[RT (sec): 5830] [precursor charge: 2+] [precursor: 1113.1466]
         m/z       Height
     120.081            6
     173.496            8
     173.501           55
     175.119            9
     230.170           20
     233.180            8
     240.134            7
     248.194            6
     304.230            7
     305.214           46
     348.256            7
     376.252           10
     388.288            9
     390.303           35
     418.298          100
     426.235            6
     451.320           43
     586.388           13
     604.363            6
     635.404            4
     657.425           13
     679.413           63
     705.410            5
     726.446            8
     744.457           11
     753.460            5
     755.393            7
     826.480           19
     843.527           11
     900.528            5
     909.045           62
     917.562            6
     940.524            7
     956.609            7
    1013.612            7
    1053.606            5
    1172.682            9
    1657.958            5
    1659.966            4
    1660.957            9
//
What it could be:
#1 [+304.2071]-LPAASVLTDINFPMK[+304.2071] (firm, 99%)
Mods: a TMTpro tag on the N-terminus and a TMTpro tag on K15; Precursor mass error: -0.0 ppm; Protein's organism: Rattus norvegicus
Labelled peaks: 120.081 -> imm. F; 240.134 -> int(PAA); 305.214 -> intact tag; 390.303 -> a1; 418.298 -> b1; 426.235 -> int(PAASV); 451.320 -> y1; 586.388 -> b3; 657.425 -> b4; 679.413 -> y3; 726.446 -> b5-H2O; 744.457 -> b5; 826.480 -> y4; 843.527 -> b6; 940.524 -> y5; 956.609 -> b7; 1053.606 -> y6; 1172.682 -> b9

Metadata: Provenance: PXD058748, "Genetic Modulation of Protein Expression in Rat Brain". The sample was prepared from Rattus norvegicus. Recorded for this sample: material: whole brain. Proteins were cut into peptides with trypsin. The instrument in this experiment was Orbitrap Fusion; ions were fragmented by HCD.